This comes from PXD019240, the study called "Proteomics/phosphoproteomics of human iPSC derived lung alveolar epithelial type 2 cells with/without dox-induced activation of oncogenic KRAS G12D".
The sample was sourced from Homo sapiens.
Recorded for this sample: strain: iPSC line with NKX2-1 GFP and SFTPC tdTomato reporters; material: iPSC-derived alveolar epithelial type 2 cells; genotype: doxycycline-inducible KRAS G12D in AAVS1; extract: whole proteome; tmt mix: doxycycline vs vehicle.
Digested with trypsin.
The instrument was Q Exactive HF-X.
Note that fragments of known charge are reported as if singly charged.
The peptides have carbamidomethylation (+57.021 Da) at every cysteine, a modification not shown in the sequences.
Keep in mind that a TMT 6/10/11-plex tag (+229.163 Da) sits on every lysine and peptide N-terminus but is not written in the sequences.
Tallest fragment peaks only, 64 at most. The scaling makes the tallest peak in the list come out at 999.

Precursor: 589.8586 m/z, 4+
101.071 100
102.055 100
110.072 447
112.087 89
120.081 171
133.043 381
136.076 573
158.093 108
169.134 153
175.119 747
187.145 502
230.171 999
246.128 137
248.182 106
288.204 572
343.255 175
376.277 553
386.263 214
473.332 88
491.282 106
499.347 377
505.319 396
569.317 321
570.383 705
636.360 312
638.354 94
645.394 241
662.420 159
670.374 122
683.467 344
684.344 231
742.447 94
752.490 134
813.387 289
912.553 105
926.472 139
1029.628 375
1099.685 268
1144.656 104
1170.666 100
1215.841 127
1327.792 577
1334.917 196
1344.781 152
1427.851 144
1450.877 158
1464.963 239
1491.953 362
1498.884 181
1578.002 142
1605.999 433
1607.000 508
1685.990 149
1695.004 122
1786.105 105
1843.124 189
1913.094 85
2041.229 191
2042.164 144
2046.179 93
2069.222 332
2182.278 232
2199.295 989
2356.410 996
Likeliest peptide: LYRPVAVALDTKGPEIR (confidence 0.99)
Mods: only the fixed ones; Mass error: +0.4 ppm; Bond coverage: 11 of 16; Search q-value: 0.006; Protein match: Pyruvate kinase PKM (PKM, P14618); Location: 104-120; Taxon: Homo sapiens; Specificity: one end was not made by the enzyme
Matched peaks: 175.12: y1+ +R | 288.20: y2+ +I | 1029.63: y7+ | 1144.66: y8+ +D | 1427.85: y11+ +VAL | 1498.88: y12+ +A | 1695.00: y14+ +PV | 343.26: b1+ +L | 662.42: b3+ +YR | 1099.69: b8+ | 1327.79: b10+ +LD | 1786.11: b12+ +TK | 1843.12: b13+ +G | 2069.22: b15+ +PE | 158.09: y1-NH3+ | 645.39: b3-NH3+ | 742.45: b4-NH3+ | 912.55: b6-NH3+ | 2041.23: a15+ | 2356.41: parent+ | 102.06: imm E | 112.09: imm R-NH3 | 136.08: imm Y | 230.17: whole tag